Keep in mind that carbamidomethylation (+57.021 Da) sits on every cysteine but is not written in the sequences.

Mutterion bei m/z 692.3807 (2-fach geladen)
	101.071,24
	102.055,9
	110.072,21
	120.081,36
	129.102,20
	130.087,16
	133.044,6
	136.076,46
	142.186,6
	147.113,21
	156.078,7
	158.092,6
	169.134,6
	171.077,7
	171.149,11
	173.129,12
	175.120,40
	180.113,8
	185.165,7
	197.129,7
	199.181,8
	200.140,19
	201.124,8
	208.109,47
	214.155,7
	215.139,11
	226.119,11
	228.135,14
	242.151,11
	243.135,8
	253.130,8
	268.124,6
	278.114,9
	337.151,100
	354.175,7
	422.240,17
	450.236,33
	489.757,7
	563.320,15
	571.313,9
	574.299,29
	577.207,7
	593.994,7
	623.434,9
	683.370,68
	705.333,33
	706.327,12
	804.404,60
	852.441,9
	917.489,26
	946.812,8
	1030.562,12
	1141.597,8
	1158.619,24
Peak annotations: 175.120 = y1 +R; 574.299 = y5; 705.333 = y6 +M; 804.404 = y7 +V; 917.489 = y8 +I; 1030.562 = y9 +L; 1158.619 = y10 +Q; 226.119 = b2 +QP; 354.175 = b3 +Q; 158.092 = y1-NH3; 1141.597 = y10-NH3; 571.313 = y10-NH3(2+); 208.109 = b2-H2O; 337.151 = b3-NH3; 450.236 = b4-NH3; 563.320 = b5-NH3; 101.071 = a1; 683.370 = parent-H2O(2+); 200.140 = NL-CO internal; 214.155 = QL-CO internal; 228.135 = NL internal; 242.151 = QL internal
First choice: QPQLIVMGNLDR
Match probability: 0.99
Theoretical neutral mass: 1382.7340 Da; Error: +9.3 ppm; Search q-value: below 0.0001; Protein: Protocadherin 1 (Pcdh1, F7BJK1); Residues: 68-79; Precursor neutral mass: 1382.747 Da; Order not fixed by the main ion series: Q1-P2, G8-D11

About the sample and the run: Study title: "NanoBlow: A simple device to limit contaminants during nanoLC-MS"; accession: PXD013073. This one is from Mus musculus. Experimental condition: material: brain tryptic digest; dose: 100 ng peptide injected. Digestion of the proteins employed trypsin. Fragmentation by HCD; spectra measured on Q Exactive.